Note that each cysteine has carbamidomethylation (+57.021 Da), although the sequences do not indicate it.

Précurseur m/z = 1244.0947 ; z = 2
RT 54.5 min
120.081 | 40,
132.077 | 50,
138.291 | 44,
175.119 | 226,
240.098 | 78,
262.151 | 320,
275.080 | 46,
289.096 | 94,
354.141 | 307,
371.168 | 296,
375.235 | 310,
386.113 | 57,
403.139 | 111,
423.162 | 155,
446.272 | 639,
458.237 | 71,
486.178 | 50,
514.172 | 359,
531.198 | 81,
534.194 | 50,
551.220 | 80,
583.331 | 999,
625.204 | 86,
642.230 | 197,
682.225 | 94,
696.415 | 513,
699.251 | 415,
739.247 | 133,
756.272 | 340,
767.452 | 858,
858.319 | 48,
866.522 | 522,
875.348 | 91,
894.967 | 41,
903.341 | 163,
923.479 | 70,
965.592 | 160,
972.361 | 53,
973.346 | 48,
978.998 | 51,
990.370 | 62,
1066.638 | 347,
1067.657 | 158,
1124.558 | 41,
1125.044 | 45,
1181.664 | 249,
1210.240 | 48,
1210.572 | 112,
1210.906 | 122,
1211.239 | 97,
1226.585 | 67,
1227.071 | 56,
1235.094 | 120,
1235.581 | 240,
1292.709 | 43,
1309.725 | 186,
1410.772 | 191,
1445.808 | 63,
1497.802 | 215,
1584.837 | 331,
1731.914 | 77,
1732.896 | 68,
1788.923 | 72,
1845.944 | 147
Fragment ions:
* 120.081 = Imm-F
* 175.119 = y1
* 240.098 = b2
* 262.151 = y2
* 275.080 = internal NC
* 289.096 = internal CQ
* 354.141 = b3
* 375.235 = y3
* 403.139 = internal QNC
* 446.272 = y4
* 486.178 = a4
* 514.172 = b4
* 531.198 = internal QNCQ
* 583.331 = y5
* 625.204 = b5-NH3
* 642.230 = b5
* 682.225 = b6-NH3
* 696.415 = y6
* 699.251 = b6
* 739.247 = b7-NH3
* 756.272 = b7
* 767.452 = y7
* 866.522 = y8
* 875.348 = a8
* 894.967 = y17²⁺
* 903.341 = b8
* 923.479 = y18²⁺
* 965.592 = y9
* 972.361 = b9-H2O
* 973.346 = b9-NH3
* 978.998 = y19-NH3²⁺
* 990.370 = b9
* 1066.638 = y10
* 1181.664 = y11
* 1235.094 = prec-H2O²⁺
* 1235.581 = prec-NH3²⁺
* 1309.725 = y12
* 1410.772 = y13
* 1497.802 = y14
* 1584.837 = y15
* 1731.914 = y16
* 1788.923 = y17
* 1845.944 = y18
Top candidate: (-17.03)-QQNCQGGFSSTQDTVVALHALSR [0.99]
Mods: cyclisation to pyroglutamate on the N-terminus | Chemical formula: C103H163N33O37S | Monoisotopic mass: 2486.1608 Da | Precursor mass error: +5.6 ppm | Explained intensity: 85% | Protein's organism: Bos taurus | Measured neutral mass: 2486.175 Da | Order not fixed by the main ion series: Q1-Q2

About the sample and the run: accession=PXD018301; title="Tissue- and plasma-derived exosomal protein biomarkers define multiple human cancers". The study covers Homo sapiens and Mus musculus. Sample details: strain: AsPC-1 (pancreatic cancer cell line); material: exosomes from cell culture supernatant; extract: sequential ultracentrifugation, tryptic digest. Proteins were cut into peptides with trypsin. Fragmentation: HCD.